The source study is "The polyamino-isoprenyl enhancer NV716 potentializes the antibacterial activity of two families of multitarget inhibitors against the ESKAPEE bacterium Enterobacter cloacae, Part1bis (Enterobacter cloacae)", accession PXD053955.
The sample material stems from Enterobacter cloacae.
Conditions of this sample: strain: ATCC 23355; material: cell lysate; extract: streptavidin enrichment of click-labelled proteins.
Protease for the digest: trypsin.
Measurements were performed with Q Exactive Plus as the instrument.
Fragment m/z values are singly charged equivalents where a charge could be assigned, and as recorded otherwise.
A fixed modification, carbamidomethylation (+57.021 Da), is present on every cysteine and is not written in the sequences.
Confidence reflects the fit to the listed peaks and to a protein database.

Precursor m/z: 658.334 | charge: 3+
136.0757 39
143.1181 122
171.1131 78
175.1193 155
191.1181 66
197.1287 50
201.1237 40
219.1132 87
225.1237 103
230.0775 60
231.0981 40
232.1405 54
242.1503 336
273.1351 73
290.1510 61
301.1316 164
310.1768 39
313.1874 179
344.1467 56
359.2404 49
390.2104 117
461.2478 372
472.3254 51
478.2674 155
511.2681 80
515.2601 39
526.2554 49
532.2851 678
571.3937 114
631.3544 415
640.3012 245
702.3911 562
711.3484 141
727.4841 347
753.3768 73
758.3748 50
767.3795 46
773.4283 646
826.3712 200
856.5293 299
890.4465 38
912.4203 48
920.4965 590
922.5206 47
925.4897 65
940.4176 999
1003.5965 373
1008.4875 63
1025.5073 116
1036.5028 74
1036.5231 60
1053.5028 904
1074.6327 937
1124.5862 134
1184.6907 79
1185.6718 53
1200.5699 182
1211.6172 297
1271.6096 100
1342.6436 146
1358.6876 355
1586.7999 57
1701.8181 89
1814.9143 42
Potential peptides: {"HYPLEADNIFAAVAATNR": "99%"}
Modifications: none; Molecular formula: C88H133N25O27; From protein: Amidophosphoribosyltransferase (purF, A0ABD0BUR5); Organism: Enterobacter cloacae; Stretches of unproven order: H1-Y2, P3-L4, E5-A6, T16-N17
Fragment matches:
ion	m/z
imm(Y)	136.0757
int. AV-CO	143.1181
int. AV	171.1131
y1	175.1193
int. FA-CO	191.1181
int. FA	219.1132
int. DN	230.0775
int. AAV	242.1503
a2	273.1351
int. FAA	290.1510
b2	301.1316
int. AAVA	313.1874
y3	390.2104
y4	461.2478
b4	511.2681
y5-NH3	515.2601
int. PLEAD	526.2554
y5	532.2851
y6	631.3544
y7	702.3911
b6	711.3484
y8	773.4283
b7	826.3712
a8	912.4203
y9	920.4965
b8	940.4176
a9	1025.5073
b9	1053.5028
b10	1200.5699
b11	1271.6096
b12	1342.6436